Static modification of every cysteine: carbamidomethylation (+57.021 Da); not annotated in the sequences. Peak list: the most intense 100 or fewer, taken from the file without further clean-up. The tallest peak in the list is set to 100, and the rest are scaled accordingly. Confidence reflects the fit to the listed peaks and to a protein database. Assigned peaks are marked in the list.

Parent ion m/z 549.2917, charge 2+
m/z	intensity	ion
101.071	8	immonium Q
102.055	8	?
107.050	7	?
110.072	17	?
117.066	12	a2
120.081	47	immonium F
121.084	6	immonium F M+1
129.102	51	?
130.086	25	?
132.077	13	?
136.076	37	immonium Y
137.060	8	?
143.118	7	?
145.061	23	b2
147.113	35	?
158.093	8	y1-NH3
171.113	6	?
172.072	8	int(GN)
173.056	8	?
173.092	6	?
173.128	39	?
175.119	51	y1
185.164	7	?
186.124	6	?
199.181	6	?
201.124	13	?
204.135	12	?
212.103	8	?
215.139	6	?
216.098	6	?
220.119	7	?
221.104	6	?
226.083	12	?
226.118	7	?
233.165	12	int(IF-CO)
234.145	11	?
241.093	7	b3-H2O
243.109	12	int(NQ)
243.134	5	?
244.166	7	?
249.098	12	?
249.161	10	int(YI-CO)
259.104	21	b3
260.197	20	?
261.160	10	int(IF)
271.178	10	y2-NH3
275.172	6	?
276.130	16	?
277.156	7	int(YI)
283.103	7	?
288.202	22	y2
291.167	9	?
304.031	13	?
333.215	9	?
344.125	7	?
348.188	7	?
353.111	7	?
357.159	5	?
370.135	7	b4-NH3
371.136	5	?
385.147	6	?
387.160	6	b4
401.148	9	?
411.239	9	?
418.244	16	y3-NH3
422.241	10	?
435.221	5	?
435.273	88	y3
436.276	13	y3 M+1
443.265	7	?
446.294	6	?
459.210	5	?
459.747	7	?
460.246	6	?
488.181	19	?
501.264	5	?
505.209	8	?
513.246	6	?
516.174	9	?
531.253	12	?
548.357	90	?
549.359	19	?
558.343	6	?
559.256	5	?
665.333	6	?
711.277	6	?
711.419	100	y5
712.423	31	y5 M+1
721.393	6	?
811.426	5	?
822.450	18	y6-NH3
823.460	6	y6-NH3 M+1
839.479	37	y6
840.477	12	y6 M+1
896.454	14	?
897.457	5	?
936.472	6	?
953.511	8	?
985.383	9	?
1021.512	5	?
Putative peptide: SGNQYIFLR, 0.99
Elemental formula: C50H76N14O14 | Mass error: +2.1 ppm | Share of listed intensity explained: 45% | Bonds covered: 6 of 8

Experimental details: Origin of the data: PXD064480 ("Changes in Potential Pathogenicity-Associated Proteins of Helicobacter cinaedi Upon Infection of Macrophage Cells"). The sample originates from Helicobacter cinaedi CCUG 18818 = ATCC BAA-847. The sample: strain: ATCC BAA-847. Cleaved with trypsin. Mass spectrometer: Q Exactive HF.